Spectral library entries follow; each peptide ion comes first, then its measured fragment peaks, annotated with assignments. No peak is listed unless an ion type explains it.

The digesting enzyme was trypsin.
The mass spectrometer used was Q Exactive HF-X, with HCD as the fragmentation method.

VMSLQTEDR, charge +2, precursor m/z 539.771
m/z=158.094 RelativeIntensity=14 ion=y1-NH3
m/z=175.122 RelativeIntensity=47 ion=y1
m/z=203.124 RelativeIntensity=71 ion=a2
m/z=231.120 RelativeIntensity=22 ion=b2
m/z=520.243 RelativeIntensity=21 ion=y4
m/z=648.304 RelativeIntensity=31 ion=y5
m/z=761.388 RelativeIntensity=17 ion=y6
m/z=848.423 RelativeIntensity=100 ion=y7
m/z=979.466 RelativeIntensity=13 ion=y8
Certainty: 0.99